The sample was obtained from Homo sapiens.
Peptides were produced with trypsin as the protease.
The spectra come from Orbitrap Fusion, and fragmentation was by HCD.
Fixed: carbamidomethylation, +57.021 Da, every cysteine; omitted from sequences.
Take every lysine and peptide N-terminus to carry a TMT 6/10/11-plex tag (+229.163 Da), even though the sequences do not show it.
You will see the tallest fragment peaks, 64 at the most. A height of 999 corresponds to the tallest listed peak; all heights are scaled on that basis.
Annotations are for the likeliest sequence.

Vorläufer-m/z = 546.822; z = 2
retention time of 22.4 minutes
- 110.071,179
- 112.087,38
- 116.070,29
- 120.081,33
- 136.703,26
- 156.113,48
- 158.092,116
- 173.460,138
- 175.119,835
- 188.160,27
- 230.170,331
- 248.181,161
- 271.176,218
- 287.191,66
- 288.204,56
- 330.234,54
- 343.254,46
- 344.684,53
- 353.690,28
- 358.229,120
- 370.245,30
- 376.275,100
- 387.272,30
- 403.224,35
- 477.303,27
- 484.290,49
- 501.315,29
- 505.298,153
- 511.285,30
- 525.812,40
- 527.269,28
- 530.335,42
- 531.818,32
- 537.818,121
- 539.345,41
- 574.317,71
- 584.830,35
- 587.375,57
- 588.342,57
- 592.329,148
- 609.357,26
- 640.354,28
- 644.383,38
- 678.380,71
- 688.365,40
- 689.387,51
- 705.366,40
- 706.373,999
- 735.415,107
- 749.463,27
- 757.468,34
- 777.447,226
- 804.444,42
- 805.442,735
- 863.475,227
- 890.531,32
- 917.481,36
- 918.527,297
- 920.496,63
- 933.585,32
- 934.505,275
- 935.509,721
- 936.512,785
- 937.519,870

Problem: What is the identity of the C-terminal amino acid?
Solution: R, that is, arginine.

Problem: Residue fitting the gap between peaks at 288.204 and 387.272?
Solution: The separation is 99.068, consistent with valine (V) at residue mass 99.068.

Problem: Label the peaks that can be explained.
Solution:
175.119  y1 +R
288.204  y2 +L
387.272  y3 +V
501.315  y4 +N
588.342  y5 +S
735.415  y6 +F
287.191  b1 +G
358.229  b2 +A
505.298  b3 +F
592.329  b4 +S
706.373  b5 +N
805.442  b6 +V
918.527  b7 +L
158.092  y1-NH3
271.176  y2-NH3
370.245  y3-NH3
484.290  y4-NH3
574.317  b4-H2O
688.365  b5-H2O
330.234  a2
477.303  a3
678.380  a5
777.447  a6
890.531  a7
537.818  parent-H2O++
112.087  imm R-NH3
120.081  imm F
230.170  cleaved tag

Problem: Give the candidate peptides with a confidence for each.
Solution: GAFSNVLR
Assignment confidence: 0.99

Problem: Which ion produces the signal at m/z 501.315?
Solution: Ion y4 is the peak at m/z 501.315: the last 4 residues (NVLR), charge 1+.

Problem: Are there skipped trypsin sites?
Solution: None were missed.